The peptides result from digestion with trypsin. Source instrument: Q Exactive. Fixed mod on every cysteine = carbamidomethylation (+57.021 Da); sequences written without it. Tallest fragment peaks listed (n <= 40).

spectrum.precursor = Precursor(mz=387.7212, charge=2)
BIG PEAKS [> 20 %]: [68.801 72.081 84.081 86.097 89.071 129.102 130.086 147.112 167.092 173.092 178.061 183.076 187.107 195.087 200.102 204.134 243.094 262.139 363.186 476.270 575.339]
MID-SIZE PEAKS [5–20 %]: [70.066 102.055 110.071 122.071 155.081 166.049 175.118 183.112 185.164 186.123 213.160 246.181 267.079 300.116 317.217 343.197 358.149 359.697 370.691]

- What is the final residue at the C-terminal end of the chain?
  It is lysine (K).

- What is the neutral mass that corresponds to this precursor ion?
  The expression (m/z − 1.00728) × 2 evaluates to 773.428 Da.

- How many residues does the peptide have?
  7 residues in total.

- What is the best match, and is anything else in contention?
  AQVITDK
Estimated probability: 99%

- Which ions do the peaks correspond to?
  Imm-V 72.081 | Imm-K-17 84.081 | Imm-L/I 86.097 | y1-18 129.102 | y1-17 130.086 | y1 147.112 | b2-17 183.076 | internal VI-28 185.164 | b2 200.102 | internal VI 213.160 | y2 262.139 | y6-18^2+ 343.197 | y3 363.186 | y4 476.270 | y5 575.339

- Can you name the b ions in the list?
  b2.

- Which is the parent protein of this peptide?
  Heterogeneous nuclear ribonucleoprotein A0,-like (hnrnpa0l, Q7ZU48), residues 126 to 132.